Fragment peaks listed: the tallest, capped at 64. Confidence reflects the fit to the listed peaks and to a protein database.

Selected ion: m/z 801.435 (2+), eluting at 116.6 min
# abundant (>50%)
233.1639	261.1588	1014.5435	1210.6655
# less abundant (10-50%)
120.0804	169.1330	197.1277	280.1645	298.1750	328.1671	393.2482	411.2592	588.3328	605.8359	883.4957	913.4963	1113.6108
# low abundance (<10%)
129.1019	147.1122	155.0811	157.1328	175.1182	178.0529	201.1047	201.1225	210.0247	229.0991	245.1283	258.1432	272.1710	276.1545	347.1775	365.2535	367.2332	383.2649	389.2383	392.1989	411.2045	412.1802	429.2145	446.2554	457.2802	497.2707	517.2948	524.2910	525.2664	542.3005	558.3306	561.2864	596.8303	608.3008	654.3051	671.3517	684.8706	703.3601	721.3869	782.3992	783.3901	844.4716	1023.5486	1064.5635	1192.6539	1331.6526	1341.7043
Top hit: FLMPVTIPDAQLEK (prob. 99%)
Calculated monoisotopic mass: 1600.8535 Da; Share of listed intensity explained: 74%; Bond coverage: 9 of 13; Source protein: 5-aminovalerate aminotransferase DavT (davT, Q9I6M4); Location: 400-413; Organism: Pseudomonas aeruginosa
Ions assigned: 147.1122 is y1, 276.1545 is y2, 389.2383 is y3, 517.2948 is y4, 703.3601 is y6, 913.4963 is y8, 1113.6108 is y10, 1210.6655 is y11, 605.8359 is y11^2, 1341.7043 is y12, 671.3517 is y12^2, 261.1588 is b2, 392.1989 is b3, 129.1019 is y1-H2O, 258.1432 is y2-H2O, 782.3992 is y7-H2O, 783.3901 is y7-NH3, 1192.6539 is y11-H2O, 596.8303 is y11-H2O^2, 233.1639 is a2, 169.1330 is PV-CO internal, 197.1277 is PV internal, 201.1047 is MP-CO internal, 201.1225 is VT internal, 229.0991 is MP internal, 280.1645 is PVT-H2O internal, 298.1750 is PVT internal, 328.1671 is MPV internal, 411.2592 is PVTI internal, 412.1802 is PDAQ internal, 429.2145 is MPVT internal, 525.2664 is PDAQL internal, 654.3051 is PDAQLE internal, 120.0804 is imm(F)

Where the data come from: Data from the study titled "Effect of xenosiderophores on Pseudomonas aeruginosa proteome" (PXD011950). Organism of origin: Pseudomonas aeruginosa PAO1. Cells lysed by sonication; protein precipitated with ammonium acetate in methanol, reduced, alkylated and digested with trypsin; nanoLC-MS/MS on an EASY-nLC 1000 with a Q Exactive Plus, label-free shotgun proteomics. Conditions of this sample: strain: PAO1; material: cell lysate; medium: iron-starvation medium. Protease: trypsin.